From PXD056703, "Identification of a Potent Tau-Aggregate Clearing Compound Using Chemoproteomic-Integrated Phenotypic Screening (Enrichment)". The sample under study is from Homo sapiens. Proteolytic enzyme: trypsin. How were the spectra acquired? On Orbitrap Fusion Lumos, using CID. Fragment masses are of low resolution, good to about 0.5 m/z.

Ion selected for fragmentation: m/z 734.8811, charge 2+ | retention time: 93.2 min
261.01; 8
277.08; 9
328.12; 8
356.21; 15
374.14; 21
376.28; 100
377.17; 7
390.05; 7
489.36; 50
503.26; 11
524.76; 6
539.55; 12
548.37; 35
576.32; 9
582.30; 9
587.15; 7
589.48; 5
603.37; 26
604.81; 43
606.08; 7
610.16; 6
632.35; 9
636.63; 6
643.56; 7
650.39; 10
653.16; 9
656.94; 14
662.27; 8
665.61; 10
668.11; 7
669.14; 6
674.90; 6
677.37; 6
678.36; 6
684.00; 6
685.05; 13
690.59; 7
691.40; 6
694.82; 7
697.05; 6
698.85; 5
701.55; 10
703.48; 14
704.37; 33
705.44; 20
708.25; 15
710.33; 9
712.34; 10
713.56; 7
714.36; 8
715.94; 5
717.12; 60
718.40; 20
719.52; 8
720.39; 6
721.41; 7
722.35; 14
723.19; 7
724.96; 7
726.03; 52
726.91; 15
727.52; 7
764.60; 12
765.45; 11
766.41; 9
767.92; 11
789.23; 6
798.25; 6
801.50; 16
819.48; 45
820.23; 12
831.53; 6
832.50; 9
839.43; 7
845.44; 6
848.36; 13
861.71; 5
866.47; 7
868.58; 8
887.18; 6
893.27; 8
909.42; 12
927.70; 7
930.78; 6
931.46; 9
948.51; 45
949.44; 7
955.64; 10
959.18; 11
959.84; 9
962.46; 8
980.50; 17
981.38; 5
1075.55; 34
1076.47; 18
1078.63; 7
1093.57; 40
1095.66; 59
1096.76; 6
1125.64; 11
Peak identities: 261.01 (b2), 356.21 (b3-H2O), 374.14 (b3), 376.28 (y1), 377.17 (y1 iso1), 489.36 (y2), 503.26 (b4-H2O), 548.37 (y7++), 603.37 (y3), 604.81 (y8++), 632.35 (b5-H2O), 650.39 (b5), 704.37 (y4), 705.44 (y4 iso1), 726.03 (precursor-H2O++), 801.50 (y5-H2O), 819.48 (y5), 848.36 (b7-H2O), 866.47 (b7), 931.46 (y6-NH3), 948.51 (y6), 949.44 (y6 iso1), 962.46 (b8-H2O), 980.50 (b8), 981.38 (b8 iso1), 1075.55 (b9-H2O), 1078.63 (y7-NH3), 1093.57 (b9), 1095.66 (y7), 1096.76 (y7 iso1)
Sequence: EMIFEDTNLK(tmt), 99%
PTMs: a TMT 6/10/11-plex tag on K10; Chemical formula: C62[13C]4H106N13[15N]O21S; Calculated monoisotopic mass: 1467.7482 Da; Mass error: -0.4 ppm; Explained intensity: 54%; Bond coverage: 8 of 9; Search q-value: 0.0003; Protein match: Tyrosine-protein phosphatase non-receptor type 1 (PTPN1, P18031); Organism: Homo sapiens